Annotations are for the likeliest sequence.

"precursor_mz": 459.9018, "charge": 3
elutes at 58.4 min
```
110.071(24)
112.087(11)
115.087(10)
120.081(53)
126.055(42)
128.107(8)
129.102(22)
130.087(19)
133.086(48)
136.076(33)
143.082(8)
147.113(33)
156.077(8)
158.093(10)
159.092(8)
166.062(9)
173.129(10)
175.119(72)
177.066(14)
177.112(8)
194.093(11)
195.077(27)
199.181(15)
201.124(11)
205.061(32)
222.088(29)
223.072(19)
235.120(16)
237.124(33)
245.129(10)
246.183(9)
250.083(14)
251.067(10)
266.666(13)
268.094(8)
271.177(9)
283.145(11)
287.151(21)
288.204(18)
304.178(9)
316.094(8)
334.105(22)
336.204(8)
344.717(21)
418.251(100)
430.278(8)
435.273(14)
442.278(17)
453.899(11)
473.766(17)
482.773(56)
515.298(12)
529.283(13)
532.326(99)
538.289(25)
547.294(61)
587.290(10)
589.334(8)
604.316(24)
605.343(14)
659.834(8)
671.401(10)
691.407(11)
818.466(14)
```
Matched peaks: 112.087 R-NH3 immonium, 120.081 F immonium, 143.082 a1, 158.093 y1-NH3, 175.119 y1, 245.129 internal PF, 266.666 y4^2, 268.094 b2-NH3, 271.177 y2-NH3, 288.204 y2, 304.178 internal FR, 336.204 y5-NH3^2, 344.717 y5^2, 418.251 y6^2, 435.273 y3, 453.899 precursor-H2O^3, 473.766 y7-H2O^2, 482.773 y7^2, 515.298 y4-NH3, 532.326 y4, 538.289 y8-H2O^2, 547.294 y8^2, 604.316 y9^2, 671.401 y5-NH3, 818.466 y6-NH3
Interpretation: (+42.01)-QNEEFRPFIR 99%
Cleavages seen: 9 of 9

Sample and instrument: The analysed material came from Homo sapiens. The sample: clinical group: histologically normal; time: adult; material: liver; extract: SDS-PAGE gel protein fractionation; method: gel fractionation, LTQ Orbitrap Elite; fraction: 01. Proteolysis was carried out with trypsin. These are HCD spectra.